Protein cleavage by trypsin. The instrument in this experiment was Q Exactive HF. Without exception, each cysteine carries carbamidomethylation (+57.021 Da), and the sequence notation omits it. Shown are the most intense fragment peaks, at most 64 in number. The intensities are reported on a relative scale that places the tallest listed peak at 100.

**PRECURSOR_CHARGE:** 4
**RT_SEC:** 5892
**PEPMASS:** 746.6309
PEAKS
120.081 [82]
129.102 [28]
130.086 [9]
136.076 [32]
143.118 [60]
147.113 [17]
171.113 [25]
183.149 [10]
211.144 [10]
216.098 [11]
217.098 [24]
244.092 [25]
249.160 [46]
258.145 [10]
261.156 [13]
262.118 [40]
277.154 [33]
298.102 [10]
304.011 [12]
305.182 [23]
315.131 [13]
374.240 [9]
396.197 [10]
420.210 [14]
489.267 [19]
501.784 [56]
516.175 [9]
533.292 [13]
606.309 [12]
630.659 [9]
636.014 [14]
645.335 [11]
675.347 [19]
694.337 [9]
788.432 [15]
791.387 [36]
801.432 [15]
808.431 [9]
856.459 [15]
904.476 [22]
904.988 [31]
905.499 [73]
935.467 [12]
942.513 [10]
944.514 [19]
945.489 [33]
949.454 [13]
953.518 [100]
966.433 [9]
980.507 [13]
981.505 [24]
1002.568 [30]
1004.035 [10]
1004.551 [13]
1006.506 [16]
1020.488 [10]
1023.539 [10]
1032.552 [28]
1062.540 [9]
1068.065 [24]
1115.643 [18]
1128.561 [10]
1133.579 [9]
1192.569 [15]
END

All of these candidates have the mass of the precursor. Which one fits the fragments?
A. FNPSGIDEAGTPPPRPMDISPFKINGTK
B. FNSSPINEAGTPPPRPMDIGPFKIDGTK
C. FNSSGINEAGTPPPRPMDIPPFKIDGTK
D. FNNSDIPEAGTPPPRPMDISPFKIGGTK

Candidate C. How many b and y ions match? 3 for A, 7 for B, 16 for C and 3 for D.

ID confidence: 99%
Identified fragments:
- 953.518: y17++
- 120.081: imm(F)
- 905.499: y8
- 143.118: internal-GI-CO
- 501.784: y9++
- 262.118: b2
- 904.988: y16++
- 1002.568: y9
- 1032.552: y19++
- 129.102: y1-H2O
- 171.113: internal-GI
- 244.092: internal-NE
- 1068.065: y20++
- 305.182: y3
- 944.514: y17-H2O++
- 1115.643: y10
- 147.113: y1
- 856.459: y15++
- 636.014: y17+++
- 420.210: y4
- 533.292: y5
- 315.131: internal-NEA
- 216.098: internal-NE-CO
- 183.149: internal-IP-CO
- 211.144: internal-IP
- 1004.035: y18++
- 258.145: y5-H2O++
- 1023.539: y19-H2O++
- 130.086: y1-NH3
- 694.337: internal-PPRPMD